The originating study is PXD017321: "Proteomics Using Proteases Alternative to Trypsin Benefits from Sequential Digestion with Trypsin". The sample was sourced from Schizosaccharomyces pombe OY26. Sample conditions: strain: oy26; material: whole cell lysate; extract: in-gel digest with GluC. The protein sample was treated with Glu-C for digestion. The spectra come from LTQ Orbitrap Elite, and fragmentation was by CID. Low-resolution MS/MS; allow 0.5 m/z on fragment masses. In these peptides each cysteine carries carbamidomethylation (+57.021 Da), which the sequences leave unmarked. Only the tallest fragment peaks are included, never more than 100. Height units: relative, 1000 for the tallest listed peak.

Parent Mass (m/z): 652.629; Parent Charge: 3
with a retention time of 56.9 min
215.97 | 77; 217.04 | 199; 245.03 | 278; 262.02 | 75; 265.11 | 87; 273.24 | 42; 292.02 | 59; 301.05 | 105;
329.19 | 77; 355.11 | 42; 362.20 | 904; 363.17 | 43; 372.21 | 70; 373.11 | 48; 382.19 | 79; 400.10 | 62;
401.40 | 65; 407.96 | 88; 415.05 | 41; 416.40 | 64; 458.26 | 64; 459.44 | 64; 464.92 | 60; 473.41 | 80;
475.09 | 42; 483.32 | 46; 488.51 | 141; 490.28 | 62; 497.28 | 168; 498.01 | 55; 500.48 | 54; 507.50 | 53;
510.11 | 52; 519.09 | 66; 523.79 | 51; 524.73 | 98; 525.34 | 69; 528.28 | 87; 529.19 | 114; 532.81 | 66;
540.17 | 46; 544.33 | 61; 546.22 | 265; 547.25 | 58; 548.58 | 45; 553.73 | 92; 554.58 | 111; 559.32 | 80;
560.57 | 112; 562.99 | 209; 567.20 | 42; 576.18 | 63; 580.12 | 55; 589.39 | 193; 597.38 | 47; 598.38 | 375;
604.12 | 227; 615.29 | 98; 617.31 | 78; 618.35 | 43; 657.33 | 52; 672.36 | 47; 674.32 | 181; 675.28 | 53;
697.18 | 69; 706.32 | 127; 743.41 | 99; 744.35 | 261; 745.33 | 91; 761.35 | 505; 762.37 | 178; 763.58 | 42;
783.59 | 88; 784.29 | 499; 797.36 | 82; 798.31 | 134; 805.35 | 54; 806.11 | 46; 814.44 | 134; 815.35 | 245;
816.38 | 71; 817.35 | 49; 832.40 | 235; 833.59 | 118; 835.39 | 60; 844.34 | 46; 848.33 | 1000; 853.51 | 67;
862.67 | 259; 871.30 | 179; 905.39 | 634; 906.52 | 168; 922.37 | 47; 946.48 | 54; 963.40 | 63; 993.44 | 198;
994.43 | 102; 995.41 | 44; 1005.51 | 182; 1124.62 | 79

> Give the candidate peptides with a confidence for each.
SQLSKCMSAMASQRQNE [99%]

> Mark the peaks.
y2 (262.02), y4 (546.22), y5 (674.32), y6 (761.35), y7 (832.40), y8 (963.40), y15^2 (871.30), b3 (329.19), b5 (544.33), b7 (835.39), b8 (922.37), b9 (993.44), b9^2 (497.28), b10 (1124.62), b10^2 (562.99), b11^2 (598.38), b14^2 (784.29), b15^2 (848.33), b16^2 (905.39), y2-NH3 (245.03), y4-H2O (528.28), y4-NH3 (529.19), y5-NH3 (657.33), y6-NH3 (744.35), y7-NH3 (815.35), b10-H2O^2 (553.73), b11-H2O^2 (589.39), y14^2 or y7-H2O (814.44), y4 M+1 (547.25), y5 M+1 (675.28), y6-NH3 M+1 (745.33), y6 M+1 (762.37), y7-NH3 M+1 (816.38), y7 M+1 (833.59), b9 M+1 (994.43)

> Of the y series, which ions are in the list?
y2, y4, y5, y6, y7, y8 and y15.

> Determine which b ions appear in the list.
b3, b5, b7, b8, b9, b10, b11, b14, b15 and b16.

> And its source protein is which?
Heat shock protein sti1 homolog (sti1, Q9USI5), residues 512 to 528.

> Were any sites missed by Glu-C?
It has none.